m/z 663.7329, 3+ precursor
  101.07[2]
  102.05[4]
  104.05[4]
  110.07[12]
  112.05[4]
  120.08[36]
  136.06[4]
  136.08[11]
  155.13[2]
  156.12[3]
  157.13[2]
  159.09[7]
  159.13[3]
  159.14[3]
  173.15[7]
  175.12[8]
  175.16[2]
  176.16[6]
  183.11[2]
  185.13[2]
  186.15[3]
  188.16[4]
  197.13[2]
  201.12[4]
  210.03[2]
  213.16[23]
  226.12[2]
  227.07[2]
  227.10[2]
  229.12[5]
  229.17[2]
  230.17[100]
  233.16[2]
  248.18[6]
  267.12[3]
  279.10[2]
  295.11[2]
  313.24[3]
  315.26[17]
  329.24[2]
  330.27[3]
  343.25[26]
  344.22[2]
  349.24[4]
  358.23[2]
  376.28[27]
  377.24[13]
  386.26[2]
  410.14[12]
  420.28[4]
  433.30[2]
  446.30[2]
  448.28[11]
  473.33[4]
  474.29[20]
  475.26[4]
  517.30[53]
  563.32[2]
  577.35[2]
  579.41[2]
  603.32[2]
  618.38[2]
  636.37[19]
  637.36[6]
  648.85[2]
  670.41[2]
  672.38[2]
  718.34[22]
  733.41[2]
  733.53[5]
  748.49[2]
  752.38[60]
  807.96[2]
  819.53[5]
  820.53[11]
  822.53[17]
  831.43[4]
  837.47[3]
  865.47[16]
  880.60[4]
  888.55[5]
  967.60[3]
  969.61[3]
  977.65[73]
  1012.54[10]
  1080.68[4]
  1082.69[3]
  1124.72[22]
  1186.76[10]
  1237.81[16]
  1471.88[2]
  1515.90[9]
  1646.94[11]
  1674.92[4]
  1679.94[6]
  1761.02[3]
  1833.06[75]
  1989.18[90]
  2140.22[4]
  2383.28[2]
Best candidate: [TMT6plex]-IMYDIFPFK[TMT6plex]K[TMT6plex] 99%
Mods: a TMT 6/10/11-plex tag on the N-terminus, a TMT 6/10/11-plex tag on K9 and a TMT 6/10/11-plex tag on K10 | Molecular formula: C89[13C]12H156N15[15N]3O20S | Precursor mass error: -0.4 ppm | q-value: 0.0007 | From protein: Integrator complex subunit 13 (INTS13, Q9NVM9) | Residues: 65-74 | Taxon: Homo sapiens | Residues the ladder does not order: none
Identified fragments: whole tag = 230.17, precursor = 1989.18, y(4) = 977.65, b(4) = 752.38, immonium F = 120.08, y(1) = 376.28, b(1) = 343.25, y(5) = 1124.72, b(2) = 474.29, a(1) = 315.26, b(5) = 865.47, y(6) = 1237.81, int MYD = 410.14, immonium Y = 136.08, y(9) = 1646.94, b(6) = 1012.54, y(8) = 1515.90, b(3) = 637.36, y(2) = 733.53, immonium M = 104.05, y(3) = 880.60, a(5) = 837.47, a(2) = 446.30

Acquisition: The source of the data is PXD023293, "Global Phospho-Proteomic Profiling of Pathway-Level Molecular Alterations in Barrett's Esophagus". Species of origin: Homo sapiens. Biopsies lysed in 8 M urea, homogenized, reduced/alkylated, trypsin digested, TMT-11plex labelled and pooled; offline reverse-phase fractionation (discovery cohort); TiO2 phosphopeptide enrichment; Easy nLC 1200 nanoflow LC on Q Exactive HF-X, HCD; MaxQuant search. The sample: material: esophageal biopsy; multiplexed: Barrett's esophagus, paired adjacent normal and non-Barrett's control biopsies. Protein cleavage by trypsin. Instrument | Q Exactive HF-X. Multiply charged fragments may be listed at their singly charged m/z, since the data were charge-deconvoluted.